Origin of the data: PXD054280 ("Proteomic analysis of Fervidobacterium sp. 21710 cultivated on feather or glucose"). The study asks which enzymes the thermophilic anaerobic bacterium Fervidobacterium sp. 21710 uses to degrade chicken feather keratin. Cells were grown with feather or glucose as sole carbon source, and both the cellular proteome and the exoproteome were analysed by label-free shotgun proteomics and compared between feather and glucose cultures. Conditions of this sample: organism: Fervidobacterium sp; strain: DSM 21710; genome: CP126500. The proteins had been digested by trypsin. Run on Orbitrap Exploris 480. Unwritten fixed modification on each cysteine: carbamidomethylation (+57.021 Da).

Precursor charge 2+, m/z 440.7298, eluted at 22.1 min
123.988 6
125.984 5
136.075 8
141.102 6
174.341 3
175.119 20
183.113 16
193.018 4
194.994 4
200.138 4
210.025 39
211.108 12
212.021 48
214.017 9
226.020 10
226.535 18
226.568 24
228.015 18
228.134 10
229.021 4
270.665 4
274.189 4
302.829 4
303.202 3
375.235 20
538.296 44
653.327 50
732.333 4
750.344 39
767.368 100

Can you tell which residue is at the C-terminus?
R, that is, arginine.

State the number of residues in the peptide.
Its length is 7 residues.

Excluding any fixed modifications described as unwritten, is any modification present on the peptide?
No, none to report.

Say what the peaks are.
imm. Y at 136.075; y1 at 175.119; a2 at 200.138; b2-NH3 at 211.108; b2 at 228.134; y2 at 274.189; y3 at 375.235; y4 at 538.296; y5 at 653.327; y6-NH3 at 750.344; y6 at 767.368

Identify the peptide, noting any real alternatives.
INDYTVR
Conf.: 0.99